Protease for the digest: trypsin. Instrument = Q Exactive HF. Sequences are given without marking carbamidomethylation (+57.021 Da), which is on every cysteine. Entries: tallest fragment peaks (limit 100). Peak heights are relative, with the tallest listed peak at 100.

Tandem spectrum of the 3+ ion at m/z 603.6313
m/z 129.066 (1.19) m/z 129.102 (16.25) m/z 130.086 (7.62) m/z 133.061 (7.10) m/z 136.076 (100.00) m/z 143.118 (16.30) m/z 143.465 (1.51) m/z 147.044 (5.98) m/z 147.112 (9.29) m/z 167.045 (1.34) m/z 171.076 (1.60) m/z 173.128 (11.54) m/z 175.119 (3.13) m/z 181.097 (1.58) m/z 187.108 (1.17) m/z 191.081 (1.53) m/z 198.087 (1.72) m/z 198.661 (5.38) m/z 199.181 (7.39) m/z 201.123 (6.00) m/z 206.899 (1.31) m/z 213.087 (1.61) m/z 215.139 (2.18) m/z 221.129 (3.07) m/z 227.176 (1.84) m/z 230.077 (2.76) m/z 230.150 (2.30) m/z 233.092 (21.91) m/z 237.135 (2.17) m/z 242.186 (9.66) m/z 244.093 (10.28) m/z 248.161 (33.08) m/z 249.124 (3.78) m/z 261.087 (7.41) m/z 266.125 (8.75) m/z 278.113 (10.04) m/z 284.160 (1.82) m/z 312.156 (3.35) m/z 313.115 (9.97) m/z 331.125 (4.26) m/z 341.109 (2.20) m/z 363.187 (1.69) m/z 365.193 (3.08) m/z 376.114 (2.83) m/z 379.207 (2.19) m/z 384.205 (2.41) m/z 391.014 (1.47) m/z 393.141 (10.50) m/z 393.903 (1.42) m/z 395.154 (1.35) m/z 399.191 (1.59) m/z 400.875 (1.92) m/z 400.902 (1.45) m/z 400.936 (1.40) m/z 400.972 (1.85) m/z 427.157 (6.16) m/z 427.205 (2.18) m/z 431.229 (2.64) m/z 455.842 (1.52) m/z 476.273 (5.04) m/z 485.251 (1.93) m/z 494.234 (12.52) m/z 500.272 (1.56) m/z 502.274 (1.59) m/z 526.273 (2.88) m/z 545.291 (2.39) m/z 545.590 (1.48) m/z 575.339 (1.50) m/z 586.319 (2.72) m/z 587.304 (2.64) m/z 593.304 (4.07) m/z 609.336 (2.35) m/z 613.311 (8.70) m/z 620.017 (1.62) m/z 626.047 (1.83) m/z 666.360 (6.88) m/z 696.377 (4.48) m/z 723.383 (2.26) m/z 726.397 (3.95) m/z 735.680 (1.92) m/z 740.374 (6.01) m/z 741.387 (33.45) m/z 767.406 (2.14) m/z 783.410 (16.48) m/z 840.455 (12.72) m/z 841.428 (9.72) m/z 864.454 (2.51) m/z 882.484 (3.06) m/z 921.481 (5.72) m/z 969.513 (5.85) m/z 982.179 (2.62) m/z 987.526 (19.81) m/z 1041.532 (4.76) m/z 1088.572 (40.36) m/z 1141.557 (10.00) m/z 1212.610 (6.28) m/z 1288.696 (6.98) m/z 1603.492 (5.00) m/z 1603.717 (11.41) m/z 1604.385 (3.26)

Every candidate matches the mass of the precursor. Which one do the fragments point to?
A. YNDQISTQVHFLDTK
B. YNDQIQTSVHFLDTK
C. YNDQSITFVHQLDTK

C - YNDQSITFVHQLDTK.

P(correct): 99%
Ions assigned:
y1-H2O	129.10
y1-NH3	130.09
Imm-Y	136.08
y1	147.11
int SI-CO	173.13
int SI	201.12
int IT	215.14
int TF-CO	221.13
int ND	230.08
y2-H2O	230.15
int VH	237.14
int DQ	244.09
y2	248.16
int TF	249.12
b2-NH3	261.09
int HQ	266.13
b2	278.11
int DQS-H2O	313.12
int DQS	331.13
y3	363.19
int VHQ	365.19
b3-NH3	376.11
int HQL	379.21
int FVH	384.21
b3	393.14
y4	476.27
int TFVH	485.25
int HQLD	494.23
y5-H2O	586.32
y5-NH3	587.30
y6-H2O	723.38
y6	741.39
y7	840.46
y8-H2O	969.51
y8	987.53
y9	1088.57
y11	1288.70